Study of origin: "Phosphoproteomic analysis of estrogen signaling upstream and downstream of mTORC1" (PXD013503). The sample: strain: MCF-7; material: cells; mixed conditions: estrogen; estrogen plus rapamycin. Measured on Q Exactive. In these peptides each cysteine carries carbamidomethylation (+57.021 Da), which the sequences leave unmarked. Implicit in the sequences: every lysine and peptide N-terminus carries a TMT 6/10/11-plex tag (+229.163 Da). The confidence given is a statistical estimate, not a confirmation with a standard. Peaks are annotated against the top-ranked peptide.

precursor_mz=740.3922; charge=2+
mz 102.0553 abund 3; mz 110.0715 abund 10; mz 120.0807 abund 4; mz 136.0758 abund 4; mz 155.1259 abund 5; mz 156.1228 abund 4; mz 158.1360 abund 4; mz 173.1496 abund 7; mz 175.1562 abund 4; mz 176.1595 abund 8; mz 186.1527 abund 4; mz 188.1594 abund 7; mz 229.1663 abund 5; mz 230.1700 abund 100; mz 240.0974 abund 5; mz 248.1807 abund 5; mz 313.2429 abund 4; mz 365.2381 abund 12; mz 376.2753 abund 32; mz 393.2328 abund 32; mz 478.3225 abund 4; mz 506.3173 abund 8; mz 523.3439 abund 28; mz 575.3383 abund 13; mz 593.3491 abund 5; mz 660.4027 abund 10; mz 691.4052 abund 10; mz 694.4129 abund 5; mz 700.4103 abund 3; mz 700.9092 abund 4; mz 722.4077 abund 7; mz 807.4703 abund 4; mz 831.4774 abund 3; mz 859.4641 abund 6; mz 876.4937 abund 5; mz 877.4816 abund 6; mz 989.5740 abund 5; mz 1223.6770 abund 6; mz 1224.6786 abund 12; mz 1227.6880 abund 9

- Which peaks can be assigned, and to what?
  376.2753: y1
523.3439: y2
660.4027: y3
807.4703: y4
393.2328: b1
506.3173: b2
876.4937: y5-H3PO4
989.5740: y6-H3PO4
575.3383: b3-H3PO4
722.4077: b4-H3PO4
859.4641: b5-H3PO4
365.2381: a1
478.3225: a2
691.4052: precursor-H3PO4++
110.0715: immonium H
120.0807: immonium F
136.0758: immonium Y
230.1700: cleaved tag

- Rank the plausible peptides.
  YLS[Phospho]FHFK (prob. 99%)

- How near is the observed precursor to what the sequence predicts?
  The expected m/z is 740.3937, making the error -2.1 ppm.

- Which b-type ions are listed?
  b1 and b2.

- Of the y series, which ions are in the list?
  y1, y2, y3 and y4.